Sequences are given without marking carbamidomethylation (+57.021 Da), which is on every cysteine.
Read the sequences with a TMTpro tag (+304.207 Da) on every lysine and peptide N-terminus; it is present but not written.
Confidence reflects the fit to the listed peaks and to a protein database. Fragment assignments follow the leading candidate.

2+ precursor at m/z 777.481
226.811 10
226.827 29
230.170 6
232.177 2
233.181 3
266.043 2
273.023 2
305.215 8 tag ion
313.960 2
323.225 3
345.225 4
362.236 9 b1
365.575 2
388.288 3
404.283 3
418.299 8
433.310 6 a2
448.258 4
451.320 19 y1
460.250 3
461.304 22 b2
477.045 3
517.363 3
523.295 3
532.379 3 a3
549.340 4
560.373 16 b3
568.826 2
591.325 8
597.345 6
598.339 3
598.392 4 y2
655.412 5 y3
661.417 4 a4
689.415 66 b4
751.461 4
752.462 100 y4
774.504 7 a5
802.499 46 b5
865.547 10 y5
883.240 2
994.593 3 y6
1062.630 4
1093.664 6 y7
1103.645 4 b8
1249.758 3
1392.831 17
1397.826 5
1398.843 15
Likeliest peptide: GVVEIPGFK - 0.99
Calculated mass: 1552.9474 Da
Matched intensity: 67%
Protein match: Uncharacterized protein (Bd3748, Q6MH17)
Species: Bdellovibrio bacteriovorus
Measured neutral mass: 1552.947 Da

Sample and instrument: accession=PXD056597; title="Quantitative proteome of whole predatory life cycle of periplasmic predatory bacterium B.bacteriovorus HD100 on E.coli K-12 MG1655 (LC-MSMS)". Material from Bdellovibrio bacteriovorus HD100 was analysed. Cell pellets boiled in SDS/DTT, SP3 cleanup, trypsin digestion, TMTpro 18-plex labelling with pooled reference, high-pH reversed-phase prefractionation into 9 pools, nano-LC C18 DDA on Orbitrap with HCD. Sample conditions: strain: HD100 and K-12 MG1655; material: cell pellet; genotype: wild type; medium: Ca/HEPES buffer. Digestion was done with trypsin. Analysis was carried out on Orbitrap Fusion Lumos.